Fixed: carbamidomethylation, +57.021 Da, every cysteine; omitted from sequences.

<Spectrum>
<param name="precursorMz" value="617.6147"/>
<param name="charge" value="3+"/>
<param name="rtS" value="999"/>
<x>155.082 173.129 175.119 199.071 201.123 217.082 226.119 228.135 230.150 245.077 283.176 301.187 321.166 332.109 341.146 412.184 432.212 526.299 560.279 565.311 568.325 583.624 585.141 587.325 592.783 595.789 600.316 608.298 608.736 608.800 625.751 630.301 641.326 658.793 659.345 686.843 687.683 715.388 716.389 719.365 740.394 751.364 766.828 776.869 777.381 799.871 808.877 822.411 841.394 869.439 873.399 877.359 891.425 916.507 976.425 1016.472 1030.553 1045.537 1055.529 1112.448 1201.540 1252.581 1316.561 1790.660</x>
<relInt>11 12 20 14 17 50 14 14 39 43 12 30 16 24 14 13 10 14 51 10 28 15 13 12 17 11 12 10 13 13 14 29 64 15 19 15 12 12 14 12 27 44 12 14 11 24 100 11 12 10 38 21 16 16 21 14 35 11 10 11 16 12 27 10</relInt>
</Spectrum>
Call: TKAPQDVEM[Oxidation]KDLEDES (confidence 0.99)
Calculated monoisotopic mass: 1849.8251 Da
Cleavages seen: 12 of 15
Protein match: Uncharacterized protein C11orf98 (C11orf98, E9PRG8)
Protein positions: 108-123
Neutral mass: 1849.822 Da
Residues the ladder does not order: T1-K2, P4-Q5, K10-D11
Fragment matches:
y2-H2O: 217.08
internal PQ: 226.12
b2: 230.15
internal ED: 245.08
b3-H2O: 283.18
b3: 301.19
b6(2+): 321.17
y3-H2O: 332.11
internal PQD: 341.15
internal APQD: 412.18
b5: 526.30
b11(2+): 630.30
b6: 641.33
b12(2+): 686.84
b7: 740.39
b13(2+): 751.36
y13-H2O(2+): 766.83
b14-H2O(2+): 799.87
b14(2+): 808.88
b8: 869.44
b15(2+): 873.40
b9: 1016.47

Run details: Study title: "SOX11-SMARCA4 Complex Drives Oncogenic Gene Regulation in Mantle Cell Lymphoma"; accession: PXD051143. Sample source (organism): Homo sapiens. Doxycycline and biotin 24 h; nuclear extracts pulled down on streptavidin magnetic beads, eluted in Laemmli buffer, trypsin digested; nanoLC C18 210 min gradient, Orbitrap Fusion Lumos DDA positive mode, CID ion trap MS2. The sample: strain: JVM2; material: nuclear protein extract; genotype: BioID2-SOX11 fusion; treatment: doxycycline 0.1 ug/mL and biotin 50 uM; time: 24 h; extract: streptavidin pull-down of biotinylated proteins. The proteins underwent trypsin digestion. Fragment spectra were generated by HCD and measured on Orbitrap Fusion Lumos.